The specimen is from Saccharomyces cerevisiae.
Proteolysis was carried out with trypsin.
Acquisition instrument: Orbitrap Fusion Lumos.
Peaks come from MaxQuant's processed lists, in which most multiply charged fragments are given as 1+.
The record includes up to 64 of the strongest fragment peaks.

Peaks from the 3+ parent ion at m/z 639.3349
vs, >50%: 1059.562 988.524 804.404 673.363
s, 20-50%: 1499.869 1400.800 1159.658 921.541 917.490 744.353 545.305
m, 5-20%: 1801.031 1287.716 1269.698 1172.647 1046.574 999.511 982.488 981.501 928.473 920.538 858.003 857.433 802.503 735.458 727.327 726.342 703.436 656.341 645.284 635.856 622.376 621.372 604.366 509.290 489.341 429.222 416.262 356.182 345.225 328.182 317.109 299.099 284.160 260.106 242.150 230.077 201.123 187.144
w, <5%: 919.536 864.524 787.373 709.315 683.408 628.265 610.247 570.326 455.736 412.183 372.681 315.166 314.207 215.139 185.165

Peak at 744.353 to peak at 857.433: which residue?
Spacing 113.080 -> leucine or isoleucine (L/I), residue mass 113.084.

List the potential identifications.
NDSLSGAVIAAIMQEAGLR - high, 99%

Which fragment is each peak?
[(201.123, "int. SL"), (230.077, "b2"), (242.150, "int. AGL"), (260.106, "int. MQ"), (299.099, "b3-H2O"), (315.166, "int. SGAV"), (317.109, "b3"), (328.182, "y6-H2O++"), (345.225, "y3"), (412.183, "b4-H2O"), (416.262, "y4"), (545.305, "y5"), (645.284, "b7"), (656.341, "y6-NH3"), (673.363, "y6"), (726.342, "b8-H2O"), (727.327, "b8-NH3"), (744.353, "b8"), (787.373, "y7-NH3"), (804.404, "y7"), (857.433, "b9"), (917.490, "y8"), (928.473, "b10"), (981.501, "b11-H2O"), (982.488, "b11-NH3"), (988.524, "y9"), (999.511, "b11"), (1059.562, "y10"), (1172.647, "y11")]

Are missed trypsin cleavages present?
None.

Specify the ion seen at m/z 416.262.
m/z 416.262 is y4: the last 4 residues (AGLR), charge 1+.